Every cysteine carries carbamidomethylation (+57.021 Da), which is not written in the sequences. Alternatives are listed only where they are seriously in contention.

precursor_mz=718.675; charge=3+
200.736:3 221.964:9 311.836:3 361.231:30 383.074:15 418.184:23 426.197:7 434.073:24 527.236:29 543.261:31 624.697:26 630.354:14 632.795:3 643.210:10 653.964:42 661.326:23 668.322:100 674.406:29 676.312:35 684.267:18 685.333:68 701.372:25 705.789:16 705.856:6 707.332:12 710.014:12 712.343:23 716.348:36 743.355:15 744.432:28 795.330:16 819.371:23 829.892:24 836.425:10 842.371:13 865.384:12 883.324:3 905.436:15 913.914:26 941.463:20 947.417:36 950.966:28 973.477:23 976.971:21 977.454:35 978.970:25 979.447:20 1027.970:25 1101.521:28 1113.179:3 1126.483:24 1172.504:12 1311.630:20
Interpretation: VPMSQFEPHEYLN[Deamidated]DRYK, 35%
Peak annotations: 1101.521 y8+; 668.322 y10++; 913.914 y14++; 979.447 y15++; 1027.970 y16++; 543.261 b5+; 819.371 b7+

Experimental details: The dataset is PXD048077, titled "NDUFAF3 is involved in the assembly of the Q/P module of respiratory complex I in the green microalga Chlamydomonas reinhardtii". Taxonomy: Chlamydomonas reinhardtii. The digesting enzyme was trypsin. Which instrument? Q Exactive.